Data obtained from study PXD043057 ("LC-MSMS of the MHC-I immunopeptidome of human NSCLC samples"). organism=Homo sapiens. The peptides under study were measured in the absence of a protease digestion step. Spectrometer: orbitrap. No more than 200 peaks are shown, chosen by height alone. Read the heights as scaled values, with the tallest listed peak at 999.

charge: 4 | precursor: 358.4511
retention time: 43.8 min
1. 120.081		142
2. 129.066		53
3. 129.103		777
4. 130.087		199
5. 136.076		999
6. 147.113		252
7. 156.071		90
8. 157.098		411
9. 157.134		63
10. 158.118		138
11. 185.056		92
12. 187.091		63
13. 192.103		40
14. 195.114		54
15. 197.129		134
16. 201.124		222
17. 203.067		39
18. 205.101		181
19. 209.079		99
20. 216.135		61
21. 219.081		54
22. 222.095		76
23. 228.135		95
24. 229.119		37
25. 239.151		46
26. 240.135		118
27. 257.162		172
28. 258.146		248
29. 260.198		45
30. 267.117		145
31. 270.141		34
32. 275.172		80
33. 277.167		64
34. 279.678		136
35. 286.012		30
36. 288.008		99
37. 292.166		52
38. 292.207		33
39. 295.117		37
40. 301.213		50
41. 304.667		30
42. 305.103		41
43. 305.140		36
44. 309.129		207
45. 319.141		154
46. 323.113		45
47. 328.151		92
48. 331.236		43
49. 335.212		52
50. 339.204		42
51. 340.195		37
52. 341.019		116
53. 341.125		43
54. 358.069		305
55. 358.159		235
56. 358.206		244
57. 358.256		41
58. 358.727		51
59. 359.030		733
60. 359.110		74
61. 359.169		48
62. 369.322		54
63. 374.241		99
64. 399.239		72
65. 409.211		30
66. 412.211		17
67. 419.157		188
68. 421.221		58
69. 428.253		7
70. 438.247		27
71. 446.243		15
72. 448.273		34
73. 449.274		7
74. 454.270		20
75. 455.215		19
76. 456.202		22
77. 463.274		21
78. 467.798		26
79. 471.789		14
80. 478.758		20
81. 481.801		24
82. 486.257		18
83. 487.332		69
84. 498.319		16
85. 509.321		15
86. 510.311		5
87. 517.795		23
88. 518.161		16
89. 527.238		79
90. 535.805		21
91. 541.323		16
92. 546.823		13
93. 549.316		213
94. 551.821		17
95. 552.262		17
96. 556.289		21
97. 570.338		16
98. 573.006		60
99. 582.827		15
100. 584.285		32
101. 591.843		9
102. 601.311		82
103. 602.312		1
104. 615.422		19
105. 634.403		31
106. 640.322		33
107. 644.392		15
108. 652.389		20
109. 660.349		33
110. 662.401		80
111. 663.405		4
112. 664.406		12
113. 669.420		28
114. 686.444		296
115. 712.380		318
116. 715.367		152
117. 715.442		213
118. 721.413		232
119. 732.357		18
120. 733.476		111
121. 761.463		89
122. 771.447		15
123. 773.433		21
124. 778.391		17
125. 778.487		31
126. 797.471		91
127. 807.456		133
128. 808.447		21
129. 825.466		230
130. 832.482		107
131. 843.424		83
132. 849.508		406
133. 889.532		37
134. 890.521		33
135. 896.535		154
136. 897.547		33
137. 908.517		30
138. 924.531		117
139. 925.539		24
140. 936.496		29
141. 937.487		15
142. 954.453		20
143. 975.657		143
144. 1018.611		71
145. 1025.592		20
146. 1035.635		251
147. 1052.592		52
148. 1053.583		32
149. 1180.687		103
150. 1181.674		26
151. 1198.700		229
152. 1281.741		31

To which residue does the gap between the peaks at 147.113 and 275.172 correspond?
That is a gap of 128.059, so it matches glutamine (Q) (residue mass 128.059).

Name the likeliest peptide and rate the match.
TMYTRYKIVQK
Certainty: firm

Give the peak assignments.
129.103: y1-H2O
130.087: y1-NH3
136.076: immonium Y
147.113: y1
205.101: a2
257.162: y2-H2O
258.146: y2-NH3
275.172: y2
374.241: y3
421.221: int(YTR)
467.798: y7 2+
509.321: y8-H2O 2+
549.316: int(TRYK)
552.262: int(MYTR)
584.285: int(YTRY)
615.422: y5
761.463: y6-NH3
778.487: y6
1018.611: y8-NH3
1035.635: y8
1180.687: y9-H2O
1181.674: y9-NH3
1198.700: y9

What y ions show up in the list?
y1, y2, y3, y5, y6, y7, y8 and y9.

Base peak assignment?
m/z 136.076 is identified as immonium Y, representing the immonium ion of tyrosine.

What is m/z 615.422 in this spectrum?
Ion y5 is the peak at m/z 615.422: the last 5 residues (KIVQK), charge 1+.